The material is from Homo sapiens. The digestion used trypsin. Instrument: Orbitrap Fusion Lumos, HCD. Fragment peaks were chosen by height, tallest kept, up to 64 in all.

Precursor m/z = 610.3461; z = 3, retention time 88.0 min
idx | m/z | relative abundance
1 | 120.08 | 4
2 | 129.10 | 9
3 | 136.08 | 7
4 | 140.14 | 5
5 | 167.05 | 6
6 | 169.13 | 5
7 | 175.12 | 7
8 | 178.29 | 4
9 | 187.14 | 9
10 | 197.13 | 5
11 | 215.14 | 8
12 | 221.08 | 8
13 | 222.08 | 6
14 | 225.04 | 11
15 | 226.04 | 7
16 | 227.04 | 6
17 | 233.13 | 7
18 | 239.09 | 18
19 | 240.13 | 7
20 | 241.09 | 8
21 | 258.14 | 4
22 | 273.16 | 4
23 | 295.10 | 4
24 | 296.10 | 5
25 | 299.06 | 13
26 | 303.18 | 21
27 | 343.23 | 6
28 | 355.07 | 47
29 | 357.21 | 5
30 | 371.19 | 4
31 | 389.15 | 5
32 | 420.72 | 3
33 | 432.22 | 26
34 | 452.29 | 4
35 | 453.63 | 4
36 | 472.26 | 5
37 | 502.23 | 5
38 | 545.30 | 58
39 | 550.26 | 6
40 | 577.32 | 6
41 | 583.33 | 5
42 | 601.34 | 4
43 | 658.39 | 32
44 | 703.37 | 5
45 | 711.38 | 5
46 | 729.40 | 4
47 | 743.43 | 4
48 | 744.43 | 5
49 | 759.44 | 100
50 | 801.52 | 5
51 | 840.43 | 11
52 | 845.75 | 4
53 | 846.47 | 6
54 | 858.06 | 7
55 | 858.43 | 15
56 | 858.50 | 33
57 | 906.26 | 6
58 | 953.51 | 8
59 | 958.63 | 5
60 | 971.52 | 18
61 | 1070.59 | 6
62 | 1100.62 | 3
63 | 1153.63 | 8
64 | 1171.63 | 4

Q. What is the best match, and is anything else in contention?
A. EKVLMQELVTLIEQR - secure, 99%

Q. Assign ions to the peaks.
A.
m/z 175.12: y1
m/z 187.14: TL-CO internal
m/z 197.13: TL-H2O internal
m/z 215.14: TL internal
m/z 240.13: b2-H2O
m/z 258.14: b2
m/z 273.16: y4^2+
m/z 303.18: y2
m/z 357.21: b3
m/z 371.19: QEL internal
m/z 389.15: MQE internal
m/z 420.72: b7-H2O^2+
m/z 432.22: y3
m/z 452.29: b4-H2O
m/z 472.26: VLMQ internal
m/z 502.23: LMQE internal
m/z 545.30: y4
m/z 577.32: b10-H2O^2+
m/z 583.33: b5-H2O
m/z 601.34: b5
m/z 658.39: y5
m/z 711.38: b6-H2O
m/z 729.40: b6
m/z 759.44: y6
m/z 840.43: b7-H2O
m/z 858.43: b7
m/z 858.50: y7
m/z 953.51: b8-H2O
m/z 971.52: b8
m/z 1070.59: b9
m/z 1100.62: y9
m/z 1153.63: b10-H2O

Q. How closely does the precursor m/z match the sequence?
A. theoretical_mz=610.3449; error=+2.0 ppm.

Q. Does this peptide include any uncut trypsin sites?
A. 1 left uncut: after K2.